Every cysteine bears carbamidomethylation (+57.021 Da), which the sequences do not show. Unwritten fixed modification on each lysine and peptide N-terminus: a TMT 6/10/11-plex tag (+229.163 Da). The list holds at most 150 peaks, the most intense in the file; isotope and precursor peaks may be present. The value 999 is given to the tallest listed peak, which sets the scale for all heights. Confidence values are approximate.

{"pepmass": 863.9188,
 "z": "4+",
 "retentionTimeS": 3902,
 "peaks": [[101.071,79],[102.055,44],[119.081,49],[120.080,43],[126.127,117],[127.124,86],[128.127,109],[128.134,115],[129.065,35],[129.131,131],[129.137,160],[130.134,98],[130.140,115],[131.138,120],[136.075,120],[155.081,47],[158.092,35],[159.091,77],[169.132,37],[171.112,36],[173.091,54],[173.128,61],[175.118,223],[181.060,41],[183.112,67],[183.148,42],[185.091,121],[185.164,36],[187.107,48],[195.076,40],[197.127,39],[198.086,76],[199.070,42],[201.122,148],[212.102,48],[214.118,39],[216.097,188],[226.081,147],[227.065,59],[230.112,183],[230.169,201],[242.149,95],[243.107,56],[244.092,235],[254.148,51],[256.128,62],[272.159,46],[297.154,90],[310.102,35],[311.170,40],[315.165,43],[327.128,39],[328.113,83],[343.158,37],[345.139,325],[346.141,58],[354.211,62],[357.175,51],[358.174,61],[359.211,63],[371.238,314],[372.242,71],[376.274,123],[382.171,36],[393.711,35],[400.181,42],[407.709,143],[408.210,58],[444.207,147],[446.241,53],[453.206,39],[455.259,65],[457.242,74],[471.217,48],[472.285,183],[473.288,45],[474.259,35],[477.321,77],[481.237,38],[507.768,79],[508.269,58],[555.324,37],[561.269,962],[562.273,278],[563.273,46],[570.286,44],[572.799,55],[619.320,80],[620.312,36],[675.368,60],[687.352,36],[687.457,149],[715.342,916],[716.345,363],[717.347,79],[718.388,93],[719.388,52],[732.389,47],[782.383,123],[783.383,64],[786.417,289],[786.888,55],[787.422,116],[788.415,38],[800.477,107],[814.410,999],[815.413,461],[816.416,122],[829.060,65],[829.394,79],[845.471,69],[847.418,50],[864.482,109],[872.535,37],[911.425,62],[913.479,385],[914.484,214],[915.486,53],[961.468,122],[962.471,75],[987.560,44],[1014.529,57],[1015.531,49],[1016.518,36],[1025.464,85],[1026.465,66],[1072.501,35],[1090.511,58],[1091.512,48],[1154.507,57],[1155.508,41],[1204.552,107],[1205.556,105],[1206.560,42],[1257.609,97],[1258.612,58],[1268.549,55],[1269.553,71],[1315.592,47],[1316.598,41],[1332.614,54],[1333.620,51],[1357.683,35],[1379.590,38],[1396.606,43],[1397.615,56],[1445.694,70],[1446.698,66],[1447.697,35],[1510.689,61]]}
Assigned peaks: 814.41 (b6), 561.27 (b3), 715.34 (b5), 815.41 (b6 M+1), 913.48 (b7), 716.35 (b5 M+1), 345.14 (internal TQD), 371.24 (y3), 786.42 (a6), 562.27 (b3 M+1), 244.09 (internal QD), 175.12 (y1), 914.48 (b7 M+1), 230.17 (cleaved tag), 216.10 (internal NT), 230.11 (internal TQ), 472.29 (y4), 129.14 (tag reporter), 201.12 (internal VT), 444.21 (internal VTQD), 129.13 (tag reporter), 782.38 (y6), 961.47 (y8-CH4SO), 816.42 (b6 M+2), 136.08 (Imm-Y), 131.14 (tag reporter), 126.13 (tag reporter), 787.42 (a6 M+1), 130.14 (tag reporter), 128.13 (tag reporter), 128.13 (tag reporter), 1204.55 (y10-CH4SO), 1205.56 (y10-CH4SO M+1), 130.13 (tag reporter), 1257.61 (b10), 242.15 (internal LQ), 718.39 (y6-CH4SO), 297.15 (internal VNT-H2O), 127.12 (tag reporter), 1025.46 (y8), 619.32 (y5), 101.07 (Imm-Q), 717.35 (b5 M+2), 198.09 (internal NT-H2O), 962.47 (y8-CH4SO M+1), 372.24 (y3 M+1), 1269.55 (y10 M+1), 1445.69 (y12-CH4SO), 183.11 (internal VT-H2O), 1026.47 (y8 M+1), 1446.70 (y12-CH4SO M+1), 455.26 (y4-NH3), 783.38 (y6 M+1), 359.21 (b1), 911.43 (y7), 354.21 (y3-NH3), 173.13 (internal VT-CO), 1090.51 (y9-CH4SO), 1258.61 (b10 M+1), 346.14 (internal M(ox)TP), 1154.51 (y9), 1014.53 (b8), 243.11 (internal QN), 1397.62 (y11 M+1), 1268.55 (y10), 1332.61 (y11-CH4SO), 173.09 (internal TA), 446.24 (b2), 915.49 (b7 M+2), 719.39 (y6-CH4SO M+1), 1333.62 (y11-CH4SO M+1), 254.15 (internal PGV), 1015.53 (b8 M+1), 212.10 (internal TQ-H2O), 1091.51 (y9-CH4SO M+1), 155.08 (internal PG), 563.27 (b3 M+2), 272.16 (internal TAV), 473.29 (y4 M+1), 102.06 (Imm-E), 1396.61 (y11), 315.17 (internal VNT), 1206.56 (y10-CH4SO M+2), 1155.51 (y9 M+1), 197.13 (internal PV), 327.13 (internal TQD-H2O), 214.12 (internal VN), 1379.59 (y11-NH3), 343.16 (internal QDV), 169.13 (internal PV-CO), 555.32 (y5-CH4SO), 687.35 (a5), 171.11 (internal AV), 1447.70 (y12-CH4SO M+2), 158.09 (y1-NH3)
Proposed sequence: ESDPGVVTQDVNTTTAVLQNENEYM(ox)TPVR
Confidence: 99%
Other contenders: n/a
PTMs: oxidation on M25 | Formula: C142[13C]4H235N38[15N]O55S | Calculated monoisotopic mass: 3451.6616 Da | Precursor mass error: -4.5 ppm | Source protein: Non-SMC condensin I complex, subunit G (Ncapg, E9PWG6) | Position in protein: 898-926 | Order not shown by the fragments: P4-G5, Q9-D10, V11-L18, P27-V28

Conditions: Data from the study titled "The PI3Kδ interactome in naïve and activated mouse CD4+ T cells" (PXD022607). Organism of origin: Mus musculus. Recorded for this sample: material: CD4+ T cell blasts; extract: streptavidin affinity purification; mixed: p110δ-AviTag vs control pull-down, unstimulated vs TCR-stimulated. The digesting enzyme was trypsin. Setup: Q Exactive Plus, HCD.